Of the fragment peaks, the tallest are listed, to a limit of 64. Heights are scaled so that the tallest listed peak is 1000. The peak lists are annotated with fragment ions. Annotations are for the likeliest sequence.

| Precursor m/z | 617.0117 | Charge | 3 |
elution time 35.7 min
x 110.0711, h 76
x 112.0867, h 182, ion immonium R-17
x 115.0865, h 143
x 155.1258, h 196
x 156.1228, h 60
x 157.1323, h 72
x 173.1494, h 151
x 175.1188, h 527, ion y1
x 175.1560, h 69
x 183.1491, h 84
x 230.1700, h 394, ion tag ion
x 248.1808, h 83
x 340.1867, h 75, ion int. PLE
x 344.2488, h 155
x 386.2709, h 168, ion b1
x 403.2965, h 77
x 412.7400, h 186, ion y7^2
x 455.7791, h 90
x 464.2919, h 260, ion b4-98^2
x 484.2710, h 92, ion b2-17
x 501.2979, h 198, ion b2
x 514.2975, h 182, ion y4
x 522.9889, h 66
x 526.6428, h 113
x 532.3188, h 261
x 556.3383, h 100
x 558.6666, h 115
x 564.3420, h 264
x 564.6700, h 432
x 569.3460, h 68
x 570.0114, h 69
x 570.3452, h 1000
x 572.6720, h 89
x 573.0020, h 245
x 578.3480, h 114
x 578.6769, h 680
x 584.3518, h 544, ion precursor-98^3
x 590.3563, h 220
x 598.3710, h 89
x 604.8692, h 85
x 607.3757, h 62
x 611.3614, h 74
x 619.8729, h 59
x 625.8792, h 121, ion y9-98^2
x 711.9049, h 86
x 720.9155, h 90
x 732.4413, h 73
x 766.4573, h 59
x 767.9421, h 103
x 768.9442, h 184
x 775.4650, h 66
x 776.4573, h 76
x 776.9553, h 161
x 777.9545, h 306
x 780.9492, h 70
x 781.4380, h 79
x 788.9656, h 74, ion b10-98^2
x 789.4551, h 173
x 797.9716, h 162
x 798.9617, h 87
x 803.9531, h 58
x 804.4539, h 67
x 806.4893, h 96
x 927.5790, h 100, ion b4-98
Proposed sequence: [TMT6plex]-RDK[TMT6plex]S[Phospho]PGRPLER [0.99]
Modified residues: a TMT 6/10/11-plex tag on the N-terminus, a TMT 6/10/11-plex tag on K3 and phosphorylation on S4; Molecular formula: C70[13C]8H136N23[15N]2O24P; Calculated monoisotopic mass: 1848.0137 Da; Bonds covered: 5 of 10; Protein's organism: Homo sapiens; Order not fixed by the main ion series: K3-S4, P5-R7, P8-E10

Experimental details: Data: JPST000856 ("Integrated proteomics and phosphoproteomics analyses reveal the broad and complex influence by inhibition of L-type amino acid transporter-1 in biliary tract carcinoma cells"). The sample analysed here came from Homo sapiens. Experimental condition: strain: HuCCT1; material: biliary tract cancer cells; extract: IMAC phosphopeptide enrichment. Peptides were produced with trypsin as the protease. Tandem mass spectra were obtained on Q Exactive.